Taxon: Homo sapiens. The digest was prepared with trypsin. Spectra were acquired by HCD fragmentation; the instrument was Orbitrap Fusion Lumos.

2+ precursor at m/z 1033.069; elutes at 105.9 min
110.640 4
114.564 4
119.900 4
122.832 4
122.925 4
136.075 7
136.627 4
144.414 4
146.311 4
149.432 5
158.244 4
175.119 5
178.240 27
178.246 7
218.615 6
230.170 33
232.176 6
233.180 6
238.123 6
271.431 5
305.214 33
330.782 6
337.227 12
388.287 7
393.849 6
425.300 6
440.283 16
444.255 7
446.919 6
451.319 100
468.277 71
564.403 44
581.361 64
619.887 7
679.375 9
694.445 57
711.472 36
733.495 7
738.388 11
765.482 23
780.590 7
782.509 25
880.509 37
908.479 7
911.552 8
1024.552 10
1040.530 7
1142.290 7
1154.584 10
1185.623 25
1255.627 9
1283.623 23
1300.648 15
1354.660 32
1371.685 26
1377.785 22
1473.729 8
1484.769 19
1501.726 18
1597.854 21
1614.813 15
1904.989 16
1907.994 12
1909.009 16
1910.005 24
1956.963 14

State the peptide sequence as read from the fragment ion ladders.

At charge 2+, a precursor m/z of 1033.069 gives a neutral mass of 2064.123 Da.

y-ion series, C-terminus onward, starting at 19.018 (water plus a proton):
y1 451.319: +432.301 = K(+304.21)
y2 564.403: +113.084 = L/I
y3 711.472: +147.069 = F
y4 782.509: +71.037 = A
y5 911.552: +129.043 = E
y7 1185.623: +274.071 = tentatively C(+57.02) + N, order unknown
y8 1300.648: +115.025 = D
y9 1371.685: +71.037 = A
y10 1484.769: +113.084 = L/I
y11 1597.854: +113.085 = L/I
Step from the final y ion to the whole peptide (MH+): 467.28 = Y with the terminal +304.21

Take a proton (1.007) as the start and read the b series from the N-terminus:
b1 468.277: +467.270 = Y with the terminal +304.21
b2 581.361: +113.084 = L/I
b3 694.445: +113.084 = L/I
b4 765.482: +71.037 = A
b5 880.509: +115.027 = D
b6 1040.530: +160.021 = C(+57.02)
b7 1154.584: +114.054 = N
b8 1283.623: +129.039 = E
b9 1354.660: +71.037 = A
b10 1501.726: +147.066 = F
b11 1614.813: +113.087 = L/I
The last b ion falls 432.31 short of MH+ minus water, which corresponds to K(+304.21)

matched_peptide = (tmtpro)-YLLADC(cam)NEAFIK(tmtpro); calculated_mass = 2064.121 Da. The masses do not tell L from I, so that choice is not read from the ladders.

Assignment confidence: 99%
Ions assigned: y(1) (451.319); y(2) (564.403); y(3) (711.472); y(4) (782.509); y(5) (911.552); y(7) (1185.623); y(8) (1300.648); y(9) (1371.685); y(10) (1484.769); y(11) (1597.854); b(1) (468.277); b(2) (581.361); b(3) (694.445); b(4) (765.482); b(5) (880.509); b(6) (1040.530); b(7) (1154.584); b(8) (1283.623); b(9) (1354.660); b(10) (1501.726); b(11) (1614.813); a(1) (440.283); a(8) (1255.627); a(10) (1473.729); prec-NH3²⁺ (1024.552); immonium Y (136.075); cleaved tag (305.214)